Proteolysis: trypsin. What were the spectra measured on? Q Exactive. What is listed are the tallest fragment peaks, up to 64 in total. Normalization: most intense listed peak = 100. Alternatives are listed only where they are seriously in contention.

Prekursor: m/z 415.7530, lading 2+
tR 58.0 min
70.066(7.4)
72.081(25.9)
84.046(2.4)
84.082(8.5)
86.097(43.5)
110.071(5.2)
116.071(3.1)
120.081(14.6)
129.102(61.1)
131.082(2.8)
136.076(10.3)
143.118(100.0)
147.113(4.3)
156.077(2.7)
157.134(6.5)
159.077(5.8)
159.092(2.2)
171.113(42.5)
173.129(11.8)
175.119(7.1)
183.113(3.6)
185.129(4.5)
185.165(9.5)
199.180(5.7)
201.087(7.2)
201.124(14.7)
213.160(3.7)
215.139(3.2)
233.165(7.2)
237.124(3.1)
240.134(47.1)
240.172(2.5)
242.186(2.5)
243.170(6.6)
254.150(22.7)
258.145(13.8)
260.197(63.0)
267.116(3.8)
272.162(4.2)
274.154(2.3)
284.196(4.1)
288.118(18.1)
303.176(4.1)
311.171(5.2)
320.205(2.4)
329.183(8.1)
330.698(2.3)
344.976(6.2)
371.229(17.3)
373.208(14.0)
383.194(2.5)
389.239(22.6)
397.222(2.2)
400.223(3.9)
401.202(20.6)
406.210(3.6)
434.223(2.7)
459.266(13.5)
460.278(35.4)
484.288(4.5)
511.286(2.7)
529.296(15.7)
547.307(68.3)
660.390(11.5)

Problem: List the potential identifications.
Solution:
1. AVLSAEKL, 95%

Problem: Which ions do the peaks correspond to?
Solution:
72.081: V immonium
84.082: K-NH3 immonium
86.097: L/I immonium
131.082: int. SA-CO
143.118: a2
159.077: int. SA
171.113: b2
173.129: int. LS-CO
183.113: int. LS-H2O
185.165: int. VL-CO
201.087: int. AE
201.124: int. LS
213.160: int. VL
240.134: int. EK-H2O
242.186: y2-H2O
243.170: y2-NH3
254.150: int. LSA-H2O
258.145: int. EK
260.197: y2
272.162: int. LSA
274.154: y5²⁺
284.196: b3
288.118: int. SAE
311.171: int. AEK-H2O
329.183: int. AEK
330.698: y6²⁺
371.229: b4
389.239: y3
401.202: int. LSAE
460.278: y4
529.296: y5-H2O
547.307: y5
660.390: y6